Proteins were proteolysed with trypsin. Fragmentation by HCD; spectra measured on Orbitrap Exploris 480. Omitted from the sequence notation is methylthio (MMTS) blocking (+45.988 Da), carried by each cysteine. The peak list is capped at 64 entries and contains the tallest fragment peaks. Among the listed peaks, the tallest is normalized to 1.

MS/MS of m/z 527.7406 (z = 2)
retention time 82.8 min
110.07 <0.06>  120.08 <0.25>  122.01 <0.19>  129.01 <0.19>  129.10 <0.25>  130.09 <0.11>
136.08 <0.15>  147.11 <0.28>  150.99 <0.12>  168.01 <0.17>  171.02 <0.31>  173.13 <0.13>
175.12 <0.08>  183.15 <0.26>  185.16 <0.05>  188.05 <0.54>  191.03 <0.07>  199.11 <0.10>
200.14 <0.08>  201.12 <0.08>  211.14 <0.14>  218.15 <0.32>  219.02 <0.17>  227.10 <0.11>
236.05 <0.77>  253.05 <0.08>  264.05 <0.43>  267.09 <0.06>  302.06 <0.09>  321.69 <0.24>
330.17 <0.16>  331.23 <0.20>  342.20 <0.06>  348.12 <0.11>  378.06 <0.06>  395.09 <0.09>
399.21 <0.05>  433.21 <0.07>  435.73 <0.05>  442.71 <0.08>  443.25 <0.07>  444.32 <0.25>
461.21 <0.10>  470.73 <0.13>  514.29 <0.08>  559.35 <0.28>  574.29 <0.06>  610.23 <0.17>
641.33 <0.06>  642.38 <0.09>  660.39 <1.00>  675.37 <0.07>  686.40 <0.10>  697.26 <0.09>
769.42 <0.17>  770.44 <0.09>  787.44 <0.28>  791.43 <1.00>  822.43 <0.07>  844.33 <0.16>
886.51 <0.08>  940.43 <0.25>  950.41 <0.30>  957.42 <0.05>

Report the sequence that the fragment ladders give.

The precursor at m/z 527.7406 with charge 2+ has a neutral mass of 1053.467 Da.

y series, C-terminal end first, starting from the mass of water plus a proton (19.018):
y1 147.11: +128.09 = K
y2 218.15: +71.04 = A
y3 331.23: +113.08 = L/I
y4 444.32: +113.09 = L/I
y5 559.35: +115.03 = D
y6 660.39: +101.04 = T
y7 791.43: +131.04 = M
y8 940.43: +149.00 = C(+45.99)
Mass difference, last y ion to MH+: 114.04 = N

From a start of one proton (1.007), the b ions read from the N-terminal end:
b2 264.05: +263.04 = possibly C(+45.99) + N
b3 395.09: +131.04 = M

The peptide matched here is NCMTDLLAK; its mass is calculated as 1053.466 Da. Telling L from I takes more than these masses.

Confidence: high
Annotation: y1-H2O (129.10), y1-NH3 (130.09), y1 (147.11), y2-H2O (200.14), y2-NH3 (201.12), y2 (218.15), a2 (236.05), b2 (264.05), y6-H2O^2 (321.69), internal-TDL (330.17), y3 (331.23), internal-DLL (342.20), internal-MTD (348.12), b3-NH3 (378.06), b3 (395.09), internal-TDLL (443.25), y4 (444.32), internal-MTDL (461.21), y5 (559.35), y6-H2O (642.38), y6 (660.39), y7 (791.43), y8 (940.43)